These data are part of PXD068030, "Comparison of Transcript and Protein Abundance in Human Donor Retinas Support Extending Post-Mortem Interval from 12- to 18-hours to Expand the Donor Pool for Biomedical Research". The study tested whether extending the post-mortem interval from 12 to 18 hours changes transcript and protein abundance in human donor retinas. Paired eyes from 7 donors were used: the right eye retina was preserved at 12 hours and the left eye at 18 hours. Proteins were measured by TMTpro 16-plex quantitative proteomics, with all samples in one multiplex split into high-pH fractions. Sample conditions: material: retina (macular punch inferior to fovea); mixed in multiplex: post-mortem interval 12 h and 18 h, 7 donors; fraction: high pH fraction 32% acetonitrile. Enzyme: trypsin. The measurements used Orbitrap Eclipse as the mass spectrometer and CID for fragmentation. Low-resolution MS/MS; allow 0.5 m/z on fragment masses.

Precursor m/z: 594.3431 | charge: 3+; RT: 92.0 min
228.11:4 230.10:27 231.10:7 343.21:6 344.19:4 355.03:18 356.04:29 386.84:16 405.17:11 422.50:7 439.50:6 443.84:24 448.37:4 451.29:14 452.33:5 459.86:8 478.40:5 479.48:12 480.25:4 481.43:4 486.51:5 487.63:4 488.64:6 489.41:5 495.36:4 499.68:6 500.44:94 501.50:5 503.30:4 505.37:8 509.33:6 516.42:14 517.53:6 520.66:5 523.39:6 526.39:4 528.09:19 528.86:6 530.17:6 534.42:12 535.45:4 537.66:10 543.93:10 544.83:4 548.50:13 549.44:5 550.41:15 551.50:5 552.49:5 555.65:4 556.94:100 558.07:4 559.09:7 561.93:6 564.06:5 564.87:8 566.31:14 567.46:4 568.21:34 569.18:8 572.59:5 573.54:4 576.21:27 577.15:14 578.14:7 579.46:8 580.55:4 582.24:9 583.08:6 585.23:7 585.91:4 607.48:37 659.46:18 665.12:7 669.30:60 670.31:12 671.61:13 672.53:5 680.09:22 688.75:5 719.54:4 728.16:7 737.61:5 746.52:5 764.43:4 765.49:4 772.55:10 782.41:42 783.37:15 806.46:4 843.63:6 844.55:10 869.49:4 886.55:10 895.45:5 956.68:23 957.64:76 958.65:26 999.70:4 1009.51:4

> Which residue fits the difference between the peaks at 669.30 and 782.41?
Observed difference: 113.11. Matching residue: leucine or isoleucine (L/I). Residue mass: 113.08.

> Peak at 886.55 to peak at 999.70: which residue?
The peaks are 113.15 apart, matching leucine or isoleucine (L/I) with residue mass 113.08.

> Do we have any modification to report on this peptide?
Yes, the peptide is modified: a TMTpro tag on the N-terminus.

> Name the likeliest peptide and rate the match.
[TMTpro]-LGLAINLITYDDR, 0.99

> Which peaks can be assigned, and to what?
405.17	y(3)
443.84	b(6)++
500.44	b(7)++
505.37	y(8)++
556.94	b(8)++
568.21	y(4)
569.18	y(4) M+1
607.48	b(9)++
659.46	b(4)
669.30	y(5)
670.31	y(5) M+1
680.09	b(10)-H2O++
772.55	b(5)
782.41	y(6)
783.37	y(6) M+1
886.55	b(6)
895.45	y(7)
999.70	b(7)
1009.51	y(8)